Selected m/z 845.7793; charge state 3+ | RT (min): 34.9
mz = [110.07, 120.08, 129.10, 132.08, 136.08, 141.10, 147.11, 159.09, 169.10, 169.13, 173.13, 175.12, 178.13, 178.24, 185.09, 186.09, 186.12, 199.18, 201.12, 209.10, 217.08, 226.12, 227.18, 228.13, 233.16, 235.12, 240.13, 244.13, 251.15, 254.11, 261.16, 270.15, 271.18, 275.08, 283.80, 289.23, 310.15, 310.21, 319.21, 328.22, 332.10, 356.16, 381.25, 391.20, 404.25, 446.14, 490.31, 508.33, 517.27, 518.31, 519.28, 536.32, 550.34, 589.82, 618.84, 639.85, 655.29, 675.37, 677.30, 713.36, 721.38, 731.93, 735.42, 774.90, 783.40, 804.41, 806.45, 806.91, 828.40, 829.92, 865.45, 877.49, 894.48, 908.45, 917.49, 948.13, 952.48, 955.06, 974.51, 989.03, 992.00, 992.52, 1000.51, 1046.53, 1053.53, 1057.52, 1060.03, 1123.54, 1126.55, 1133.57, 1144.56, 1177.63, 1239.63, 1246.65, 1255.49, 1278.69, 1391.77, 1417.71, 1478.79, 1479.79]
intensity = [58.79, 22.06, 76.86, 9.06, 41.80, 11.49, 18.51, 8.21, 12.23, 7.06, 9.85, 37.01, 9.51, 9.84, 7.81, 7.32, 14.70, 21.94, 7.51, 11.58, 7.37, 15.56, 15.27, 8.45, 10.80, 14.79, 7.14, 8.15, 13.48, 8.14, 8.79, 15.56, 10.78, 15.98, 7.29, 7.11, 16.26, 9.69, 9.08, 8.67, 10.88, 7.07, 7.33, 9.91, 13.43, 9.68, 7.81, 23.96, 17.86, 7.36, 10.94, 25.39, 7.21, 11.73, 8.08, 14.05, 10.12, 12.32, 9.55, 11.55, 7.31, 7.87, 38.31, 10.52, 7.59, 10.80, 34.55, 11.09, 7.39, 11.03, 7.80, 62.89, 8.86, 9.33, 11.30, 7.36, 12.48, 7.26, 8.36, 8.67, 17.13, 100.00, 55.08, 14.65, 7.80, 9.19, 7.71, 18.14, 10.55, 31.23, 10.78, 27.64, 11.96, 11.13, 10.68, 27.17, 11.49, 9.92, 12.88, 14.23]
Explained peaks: 992.52: y9, 877.49: y8, 110.07: Imm-H, 1000.51: y18^2, 136.08: Imm-Y, 735.42: y6, 175.12: y1, 806.45: y7, 1177.63: y10, 1278.69: y11, 536.32: b5, 508.33: a5, 199.18: a2, 992.00: y18-NH3^2, 310.15: internal TAH, 227.18: b2, 235.12: internal HP, 1479.79: y13 M+1, 639.85: y11^2, 1478.79: y13, 1239.63: b12-H2O, 209.10: internal AH, 1391.77: y12, 829.92: b15^2, 271.18: y2-NH3, 1144.56: b11, 1126.55: b11-H2O, 391.20: internal QYV, 173.13: internal SL-CO, 310.21: b3-H2O, 1057.52: b10, 894.48: b9, 328.22: b3, 974.51: y9-H2O, 185.09: internal PS, 865.45: b16^2, 1060.03: y19-H2O^2, 201.12: internal SL, 518.31: b5-H2O, 381.25: b4-H2O, 186.09: internal GQ, 550.34: y4
Top candidate: LLTAHPSSSYSLTK[+57.0215]DAAGQYVLR
Certainty: probable, 90%
Other candidates: nothing close
PTMs: carbamidomethylation on K14
Molecular formula: C112H179N31O36
Calculated monoisotopic mass: 2534.3129 Da

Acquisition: The sample was taken from Prevotella intermedia ATCC 25611 = DSM 20706. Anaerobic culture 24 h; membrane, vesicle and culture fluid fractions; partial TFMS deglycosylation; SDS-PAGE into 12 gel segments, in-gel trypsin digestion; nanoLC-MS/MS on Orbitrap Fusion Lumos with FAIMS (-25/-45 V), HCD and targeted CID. Sample details: strain: ATCC 25611; medium: brain-heart infusion and tryptic soy broth with hemin, vitamin K and cysteine; time: 24 h growth. The enzyme used for digestion was trypsin. Data acquired on Orbitrap Fusion Lumos.